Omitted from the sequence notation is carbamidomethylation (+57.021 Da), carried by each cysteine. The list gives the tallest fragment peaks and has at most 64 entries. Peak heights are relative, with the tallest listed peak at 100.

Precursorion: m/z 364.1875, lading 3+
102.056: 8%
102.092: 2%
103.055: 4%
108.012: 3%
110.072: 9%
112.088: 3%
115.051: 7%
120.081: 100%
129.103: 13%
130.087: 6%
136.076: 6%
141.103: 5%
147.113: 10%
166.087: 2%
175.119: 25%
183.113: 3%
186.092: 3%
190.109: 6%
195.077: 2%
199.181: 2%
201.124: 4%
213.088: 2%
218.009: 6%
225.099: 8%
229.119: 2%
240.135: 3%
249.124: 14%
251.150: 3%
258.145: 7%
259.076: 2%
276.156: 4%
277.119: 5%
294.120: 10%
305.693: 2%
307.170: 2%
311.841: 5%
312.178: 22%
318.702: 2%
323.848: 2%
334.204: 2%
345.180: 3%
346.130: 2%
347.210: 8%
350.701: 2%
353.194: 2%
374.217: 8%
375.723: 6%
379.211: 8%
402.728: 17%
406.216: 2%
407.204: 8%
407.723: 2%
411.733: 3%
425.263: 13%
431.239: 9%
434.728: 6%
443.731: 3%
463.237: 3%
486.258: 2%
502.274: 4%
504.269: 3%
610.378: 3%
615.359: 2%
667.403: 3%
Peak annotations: 175.119 = y1 +R, 312.178 = y2 +H, 425.263 = y3 +L, 667.403 = y4 +K(gg), 334.204 = y4^2, 407.723 = y5^2 +M(ox), 277.119 = b2 +FE, 375.723 = y5-CH4SO^2, 463.237 = y6-H2O^2, 249.124 = a2, 251.150 = internal-LH, 102.056 = immonium E, 110.072 = immonium H, 112.088 = immonium R-NH3, 120.081 = immonium F
Potential peptides:
1. FEM(ox)K(gg)LHR (0.99)
Modifications: oxidation on M3 and a diglycine remnant of ubiquitin on K4
Calculated monoisotopic mass: 1089.5389 Da
Mass error: +1.6 ppm
Matched intensity: 49%
Bonds covered: 5 of 6
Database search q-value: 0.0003
From protein: E3 ubiquitin-protein ligase NEDD4-like (NEDD4L, Q96PU5)
Position in protein: 618-624
Precursor neutral mass: 1089.541 Da
Order not fixed by the main ion series: F1-E2

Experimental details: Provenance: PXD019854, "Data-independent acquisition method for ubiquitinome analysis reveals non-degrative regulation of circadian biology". Organism: Homo sapiens. The sample: strain: U2OS; material: cells; treatment: MG132 (proteasome inhibitor); dose: 10 µM; time: 4 h; medium: DMEM with 10% fetal bovine serum; extract: diGly (K-ε-GG) antibody enrichment; fraction: pool P2. Proteins were proteolysed with trypsin. Which instrument and fragmentation? Q Exactive and HCD.